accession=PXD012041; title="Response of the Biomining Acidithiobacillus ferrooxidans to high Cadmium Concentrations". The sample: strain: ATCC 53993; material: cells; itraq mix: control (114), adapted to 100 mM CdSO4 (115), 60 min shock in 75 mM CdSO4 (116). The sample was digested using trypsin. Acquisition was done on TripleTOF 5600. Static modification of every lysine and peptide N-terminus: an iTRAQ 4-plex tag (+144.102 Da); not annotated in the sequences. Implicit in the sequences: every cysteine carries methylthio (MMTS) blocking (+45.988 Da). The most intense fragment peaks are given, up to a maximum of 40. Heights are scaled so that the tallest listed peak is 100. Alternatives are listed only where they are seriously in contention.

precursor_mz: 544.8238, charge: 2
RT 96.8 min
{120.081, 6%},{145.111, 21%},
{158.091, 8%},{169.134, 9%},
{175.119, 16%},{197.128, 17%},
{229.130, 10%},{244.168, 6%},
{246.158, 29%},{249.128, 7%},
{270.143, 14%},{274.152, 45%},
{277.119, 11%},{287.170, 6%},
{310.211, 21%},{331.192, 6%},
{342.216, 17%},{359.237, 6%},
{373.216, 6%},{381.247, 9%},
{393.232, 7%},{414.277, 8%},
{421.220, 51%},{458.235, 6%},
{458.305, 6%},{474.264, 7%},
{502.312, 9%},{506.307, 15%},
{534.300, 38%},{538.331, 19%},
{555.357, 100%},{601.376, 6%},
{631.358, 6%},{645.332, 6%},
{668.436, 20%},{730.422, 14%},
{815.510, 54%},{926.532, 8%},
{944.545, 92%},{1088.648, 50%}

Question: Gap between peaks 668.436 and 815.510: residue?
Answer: gap=147.074; residue=phenylalanine (F); residue mass=147.068

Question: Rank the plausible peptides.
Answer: EFIPVLAR (confident)

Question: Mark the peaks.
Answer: 120.081 [Imm-F], 158.091 [y1-NH3], 169.134 [internal-PV-CO], 175.119 [y1], 197.128 [internal-PV], 229.130 [y2-NH3], 246.158 [y2], 274.152 [b1], 310.211 [internal-IPV], 342.216 [y3-NH3], 359.237 [y3], 381.247 [internal-PVLA], 393.232 [a2], 421.220 [b2], 458.305 [y4], 506.307 [a3], 534.300 [b3], 538.331 [y5-NH3], 555.357 [y5], 631.358 [b4], 668.436 [y6], 730.422 [b5], 815.510 [y7], 1088.648 [p]

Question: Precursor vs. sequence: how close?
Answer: Compared with the calculated m/z (544.8329), the error amounts to -16.6 ppm.

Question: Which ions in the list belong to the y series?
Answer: y1, y2, y3, y4, y5, y6 and y7.

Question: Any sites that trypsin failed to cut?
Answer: The peptide contains none.

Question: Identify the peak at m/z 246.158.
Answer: m/z 246.158 represents y2, namely the last 2 residues (AR), charge 1+.